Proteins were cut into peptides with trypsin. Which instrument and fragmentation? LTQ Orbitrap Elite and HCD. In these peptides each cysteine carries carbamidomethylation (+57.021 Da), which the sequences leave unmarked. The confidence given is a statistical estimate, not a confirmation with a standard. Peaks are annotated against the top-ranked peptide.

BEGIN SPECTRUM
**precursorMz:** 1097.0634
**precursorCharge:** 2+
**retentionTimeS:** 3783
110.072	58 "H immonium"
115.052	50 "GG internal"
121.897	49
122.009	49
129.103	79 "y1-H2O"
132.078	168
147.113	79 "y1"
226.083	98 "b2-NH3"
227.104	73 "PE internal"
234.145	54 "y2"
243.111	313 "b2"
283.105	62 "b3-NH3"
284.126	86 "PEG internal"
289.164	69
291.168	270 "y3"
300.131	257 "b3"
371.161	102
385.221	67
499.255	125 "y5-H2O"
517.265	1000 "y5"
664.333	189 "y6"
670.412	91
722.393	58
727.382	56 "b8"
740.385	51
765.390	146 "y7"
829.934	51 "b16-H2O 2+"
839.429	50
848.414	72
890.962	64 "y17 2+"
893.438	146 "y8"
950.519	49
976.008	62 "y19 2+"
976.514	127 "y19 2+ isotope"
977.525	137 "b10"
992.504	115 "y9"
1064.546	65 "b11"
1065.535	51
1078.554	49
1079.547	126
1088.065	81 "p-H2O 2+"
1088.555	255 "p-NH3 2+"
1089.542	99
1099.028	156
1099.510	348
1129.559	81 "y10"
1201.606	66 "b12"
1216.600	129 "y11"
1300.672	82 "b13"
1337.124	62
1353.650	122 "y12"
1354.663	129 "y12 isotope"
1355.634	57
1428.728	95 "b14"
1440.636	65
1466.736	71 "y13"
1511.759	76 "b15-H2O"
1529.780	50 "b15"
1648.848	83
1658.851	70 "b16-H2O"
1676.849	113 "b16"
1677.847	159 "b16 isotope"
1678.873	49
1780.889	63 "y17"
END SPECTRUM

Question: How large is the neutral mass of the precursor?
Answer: Neutral mass: 2192.112 Da; formula: (m/z − 1.00728) × 2.

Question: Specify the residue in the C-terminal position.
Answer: Lysine, symbol K.

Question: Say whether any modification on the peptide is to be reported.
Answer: No, there is none to report.

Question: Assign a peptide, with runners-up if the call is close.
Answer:
1. NQGLSGGLLHSHVQTFPEGSK (prob. 99%)

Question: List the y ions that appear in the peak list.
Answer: y1, y2, y3, y5, y6, y7, y8, y9, y10, y11, y12, y13, y17 and y19.